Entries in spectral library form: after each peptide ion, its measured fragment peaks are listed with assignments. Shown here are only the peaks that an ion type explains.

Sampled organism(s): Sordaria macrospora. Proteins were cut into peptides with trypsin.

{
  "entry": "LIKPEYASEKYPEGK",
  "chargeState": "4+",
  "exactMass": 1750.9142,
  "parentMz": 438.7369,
  "x": [1525.74, 1397.66, 1379.65, 1300.60, 1171.56, 1008.50, 937.47, 850.43, 744.42, 721.39, 593.29, 586.29, 581.37, 575.28, 518.26, 508.24, 461.20, 430.23, 412.22, 390.16, 361.20, 355.20, 333.18, 315.17, 284.12, 242.19, 227.18, 227.10, 226.16, 217.08, 215.62, 204.13, 199.18, 199.11, 189.09, 187.11, 186.12, 147.11, 136.08, 130.09, 129.10],
  "y": [5, 42, 2, 2, 13, 10, 15, 3, 3, 8, 18, 5, 2, 3, 4, 4, 4, 44, 3, 11, 1, 2, 3, 6, 3, 5, 3, 25, 3, 1, 4, 26, 21, 12, 1, 1, 4, 3, 29, 4, 100],
  "ann": ["y13+", "y12+", "y12-H2O+", "y11+", "y10+", "y9+", "y8+", "y7+", "b6+", "y6+", "y5+", "y10++", "b5+", "y5-H2O+", "int(KPEY)", "int(SEKY)", "int(PEYA)", "y4+", "y4-H2O+", "int(PEY)", "y6++", "int(KPE)", "y3+", "y3-H2O+", "int(PEG)", "int(IK)", "b2+", "int(PE)", "int(KP)", "int(SE)", "y4++", "y2+", "a2+", "int(PE-CO)", "int(SE-CO)", "y2-NH3+", "y2-H2O+", "y1+", "Y immonium", "y1-NH3+", "y1-H2O+"]
}
Posterior probability: 99%